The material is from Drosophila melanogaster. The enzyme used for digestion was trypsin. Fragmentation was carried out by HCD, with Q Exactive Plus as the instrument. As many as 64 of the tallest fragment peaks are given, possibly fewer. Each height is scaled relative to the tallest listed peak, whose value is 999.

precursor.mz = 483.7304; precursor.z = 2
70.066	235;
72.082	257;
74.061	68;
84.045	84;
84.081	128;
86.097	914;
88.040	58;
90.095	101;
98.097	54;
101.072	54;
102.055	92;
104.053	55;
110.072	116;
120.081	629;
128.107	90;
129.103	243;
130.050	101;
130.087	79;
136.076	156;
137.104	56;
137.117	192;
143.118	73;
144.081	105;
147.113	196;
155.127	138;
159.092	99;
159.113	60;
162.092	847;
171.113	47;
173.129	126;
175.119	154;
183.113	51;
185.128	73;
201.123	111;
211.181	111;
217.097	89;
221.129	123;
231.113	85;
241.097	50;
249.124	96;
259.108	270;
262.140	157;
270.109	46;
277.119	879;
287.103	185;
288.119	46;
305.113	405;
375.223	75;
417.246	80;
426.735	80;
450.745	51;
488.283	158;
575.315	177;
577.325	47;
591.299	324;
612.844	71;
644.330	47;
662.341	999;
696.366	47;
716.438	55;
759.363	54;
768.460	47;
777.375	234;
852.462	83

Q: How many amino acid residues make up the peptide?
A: A total of 8 residues.

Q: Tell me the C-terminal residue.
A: Arginine (R)

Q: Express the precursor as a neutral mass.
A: That works out to 965.446 Da: (m/z − 1.00728) × 2.

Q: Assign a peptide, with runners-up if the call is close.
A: [+42.0106]-FDSSALER, probability 0.85

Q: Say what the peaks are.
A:
ion	m/z
y1	175.119
y3	417.246
y4	488.283
y5	575.315
y6	662.341
y7	777.375
b2	305.113
y6-H2O	644.330
y7-H2O	759.363
b2-H2O	287.103
a1	162.092
a2	277.119
internal AL	185.128
Imm-E-H2O	84.045
Imm-L/I	86.097
Imm-D	88.040
Imm-E	102.055
Imm-F	120.081

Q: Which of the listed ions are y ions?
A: y1, y3, y4, y5, y6 and y7.

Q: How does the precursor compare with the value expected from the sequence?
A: Referenced to the computed m/z of 483.7300, the error is +0.8 ppm.

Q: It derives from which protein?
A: ATPase family AAA domain-containing protein 3A homolog (bor, Q9VEX6), residues 56 to 63.